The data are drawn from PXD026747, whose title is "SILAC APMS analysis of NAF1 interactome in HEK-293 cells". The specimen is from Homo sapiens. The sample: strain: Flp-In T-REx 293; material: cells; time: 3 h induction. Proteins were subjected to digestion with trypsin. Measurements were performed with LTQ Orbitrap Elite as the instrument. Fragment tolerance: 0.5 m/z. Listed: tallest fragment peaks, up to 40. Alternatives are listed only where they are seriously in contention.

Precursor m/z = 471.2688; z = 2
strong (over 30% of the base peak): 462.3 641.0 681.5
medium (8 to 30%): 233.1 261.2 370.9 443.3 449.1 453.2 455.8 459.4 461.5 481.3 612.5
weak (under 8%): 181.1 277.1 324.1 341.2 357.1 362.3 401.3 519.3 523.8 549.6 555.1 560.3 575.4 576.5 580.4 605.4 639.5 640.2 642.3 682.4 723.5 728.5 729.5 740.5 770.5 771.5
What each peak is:
m/z 181.1: y1
m/z 481.3: y4
m/z 580.4: y5
m/z 681.5: y6
m/z 261.2: b2
m/z 362.3: b3
m/z 461.5: b4
m/z 443.3: b4-H2O
m/z 233.1: a2
m/z 462.3: precursor-H2O^2+
m/z 682.4: y6 M+1
Call: FITVGWGR[Label:13C(6)] [near certain, 98%]
Elemental formula: C39[13C]6H66N12O10 | Bond coverage: 4 of 7 | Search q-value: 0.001 | Organism: Homo sapiens | Observed mass: 940.523 Da